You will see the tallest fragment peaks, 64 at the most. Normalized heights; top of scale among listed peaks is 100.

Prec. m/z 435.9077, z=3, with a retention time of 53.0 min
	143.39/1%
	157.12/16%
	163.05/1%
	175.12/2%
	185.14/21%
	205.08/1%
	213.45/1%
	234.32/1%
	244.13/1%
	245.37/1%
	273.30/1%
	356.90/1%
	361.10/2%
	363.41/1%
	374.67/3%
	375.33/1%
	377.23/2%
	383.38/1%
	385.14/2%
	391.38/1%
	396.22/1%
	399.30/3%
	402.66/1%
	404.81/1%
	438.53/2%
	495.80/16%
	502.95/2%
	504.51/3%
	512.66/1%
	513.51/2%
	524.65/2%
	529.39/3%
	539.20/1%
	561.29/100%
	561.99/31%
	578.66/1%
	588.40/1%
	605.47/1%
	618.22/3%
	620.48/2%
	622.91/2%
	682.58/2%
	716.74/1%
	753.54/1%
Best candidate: ALMDEIVKATSK (prob. 90%)
Calculated mass: 1304.7010 Da
From protein: Phosphoglycerate kinase 2 (PGK2, Q6RI85)
Protein positions: 354-365
Species: Sus scrofa
Measured neutral mass: 1304.701 Da
Residues whose order the peaks leave open: D4-K12
Peak labels: 495.80 [y9^2+] | 561.29 [y10^2+] | 374.67 [y10^3+] | 618.22 [y11^2+] | 185.14 [b2] | 157.12 [a2]

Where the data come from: The sample was obtained from Sus scrofa domesticus. For digestion, trypsin was used. Setup: LTQ Orbitrap Velos, CID. Expect fragment mass errors of up to 0.5 m/z.